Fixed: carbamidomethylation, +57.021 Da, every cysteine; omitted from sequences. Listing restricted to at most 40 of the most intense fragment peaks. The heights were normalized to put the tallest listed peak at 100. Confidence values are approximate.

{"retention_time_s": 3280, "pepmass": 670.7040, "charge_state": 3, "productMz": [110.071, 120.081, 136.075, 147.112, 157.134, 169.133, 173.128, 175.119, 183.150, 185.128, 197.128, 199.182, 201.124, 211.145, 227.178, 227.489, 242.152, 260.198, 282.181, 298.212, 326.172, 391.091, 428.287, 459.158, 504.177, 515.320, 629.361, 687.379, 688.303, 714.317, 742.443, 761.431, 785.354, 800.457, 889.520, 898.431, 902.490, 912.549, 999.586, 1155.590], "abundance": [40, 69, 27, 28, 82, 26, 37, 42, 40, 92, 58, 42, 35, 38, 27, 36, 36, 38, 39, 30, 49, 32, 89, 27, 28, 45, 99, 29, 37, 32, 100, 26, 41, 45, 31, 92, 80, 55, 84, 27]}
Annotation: y1 147.112, y2 260.198, y4 428.287, y5 515.320, y6 629.361, y7 742.443, y9 912.549, y10 999.586, b2 185.128, b3 298.212, b6 688.303, b7 785.354, b8 898.431, b11 1155.590, a2 157.134, int LS-CO 173.128, int PL-CO 183.150, int LS 201.124, int PL 211.145, int PAL 282.181, int DPL 326.172, int CDD 391.091, int LCDD 504.177
Candidate: ALLCDDPLLSGLLNSPALK
Posterior probability: 0.99
Competing matches: none
Calculated mass: 2009.0867 Da
Precursor mass error: +1.7 ppm
Share of listed intensity explained: 65%
Bonds covered: 14 of 18
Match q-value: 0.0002
Organism: Bos taurus
Stretches of unproven order: A1-L2, C4-D6, P16-A17

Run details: The biological material was derived from Bos taurus. Sample details: strain: Holstein; material: rumen epithelium. Digestion was done with trypsin. MS2 spectra: HCD, acquired on Q Exactive HF.